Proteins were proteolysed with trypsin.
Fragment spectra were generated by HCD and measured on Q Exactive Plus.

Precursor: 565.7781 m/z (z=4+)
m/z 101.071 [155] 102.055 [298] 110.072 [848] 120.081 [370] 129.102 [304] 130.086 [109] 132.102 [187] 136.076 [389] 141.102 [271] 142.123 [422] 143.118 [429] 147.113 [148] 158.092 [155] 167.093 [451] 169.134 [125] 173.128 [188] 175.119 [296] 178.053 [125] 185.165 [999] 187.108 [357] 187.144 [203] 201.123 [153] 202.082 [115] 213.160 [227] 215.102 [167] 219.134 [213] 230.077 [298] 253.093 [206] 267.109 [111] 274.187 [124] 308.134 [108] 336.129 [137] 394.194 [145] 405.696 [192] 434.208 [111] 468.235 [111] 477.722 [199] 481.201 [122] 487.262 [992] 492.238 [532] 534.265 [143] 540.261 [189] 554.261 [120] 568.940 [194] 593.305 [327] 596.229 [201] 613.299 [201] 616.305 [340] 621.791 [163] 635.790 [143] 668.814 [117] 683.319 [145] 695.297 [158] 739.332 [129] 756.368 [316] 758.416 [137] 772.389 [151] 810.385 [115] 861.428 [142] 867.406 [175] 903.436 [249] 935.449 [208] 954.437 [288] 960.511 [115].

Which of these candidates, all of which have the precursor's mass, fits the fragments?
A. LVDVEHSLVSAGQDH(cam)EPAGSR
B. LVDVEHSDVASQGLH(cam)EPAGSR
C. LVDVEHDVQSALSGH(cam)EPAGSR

Candidate C, LVDVEHDVQSALSGH(cam)EPAGSR.

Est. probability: 90%
Assigned peaks: 101.07 imm. Q; 102.06 imm. E; 110.07 imm. H; 158.09 y1-NH3; 175.12 y1; 185.17 a2; 213.16 b2; 405.70 y7^2+; 434.21 y8^2+; 477.72 y9^2+; 481.20 int DVEH; 487.26 y5; 534.27 y10^2+; 568.94 y16^3+; 613.30 y12^2+; 616.31 y6; 668.81 y13-NH3^2+; 683.32 y19^3+; 810.39 y7; 867.41 y8; 954.44 y9